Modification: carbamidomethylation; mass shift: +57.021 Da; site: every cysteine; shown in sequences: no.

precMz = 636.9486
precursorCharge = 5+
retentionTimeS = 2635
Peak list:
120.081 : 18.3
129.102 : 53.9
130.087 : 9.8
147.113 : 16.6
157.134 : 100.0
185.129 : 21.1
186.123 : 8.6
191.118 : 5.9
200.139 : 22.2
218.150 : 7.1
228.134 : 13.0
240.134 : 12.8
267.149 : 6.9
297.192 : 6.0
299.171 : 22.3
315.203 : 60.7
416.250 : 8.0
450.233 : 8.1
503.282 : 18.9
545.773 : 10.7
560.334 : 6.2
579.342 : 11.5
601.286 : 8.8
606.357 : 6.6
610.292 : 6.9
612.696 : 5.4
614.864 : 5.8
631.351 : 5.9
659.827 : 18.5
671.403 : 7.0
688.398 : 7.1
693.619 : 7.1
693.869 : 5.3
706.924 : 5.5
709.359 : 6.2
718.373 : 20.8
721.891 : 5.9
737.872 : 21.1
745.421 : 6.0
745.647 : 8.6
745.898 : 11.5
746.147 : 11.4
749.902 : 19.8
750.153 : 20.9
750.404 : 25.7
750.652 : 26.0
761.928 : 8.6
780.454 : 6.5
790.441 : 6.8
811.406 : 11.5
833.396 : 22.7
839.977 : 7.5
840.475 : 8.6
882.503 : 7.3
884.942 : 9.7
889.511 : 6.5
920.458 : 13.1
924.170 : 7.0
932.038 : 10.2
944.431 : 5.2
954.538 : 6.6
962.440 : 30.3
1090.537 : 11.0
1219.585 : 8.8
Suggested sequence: AINLGKKKSSWKAFFGVVEKEDSQSTPAK
Confidence in the match: firm, 99%
Modified residues: none | Molecular formula: C144H230N38O43 | Calculated monoisotopic mass: 3179.6979 Da | Matched intensity: 69% | Bond coverage: 18 of 28 | Source protein: Apoptosis facilitator Bcl-2-like protein 14 (BCL2L14, Q9BZR8)
What each peak is: 120.081 (immonium F), 129.102 (y1-H2O), 130.087 (y1-NH3), 147.113 (y1), 157.134 (a2), 185.129 (b2), 186.123 (internal-GK), 200.139 (y2-H2O), 218.150 (y2), 228.134 (internal-IN), 297.192 (y3-H2O), 299.171 (b3), 315.203 (y3), 416.250 (y4), 503.282 (y5), 545.773 (y10(2+)), 601.286 (y11-H2O(2+)), 610.292 (y11(2+)), 659.827 (y12(2+)), 671.403 (b12(2+)), 706.924 (b13(2+)), 709.359 (y13(2+)), 718.373 (y7), 737.872 (y14(2+)), 780.454 (b14(2+)), 811.406 (y15(2+)), 833.396 (y8), 882.503 (b16(2+)), 884.942 (y16(2+)), 920.458 (y17(2+)), 932.038 (b17(2+)), 944.431 (y9-H2O), 962.440 (y9), 1090.537 (y10), 1219.585 (y11)

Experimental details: Sample from Homo sapiens. Digestion was done with trypsin. Peptides were fragmented with HCD.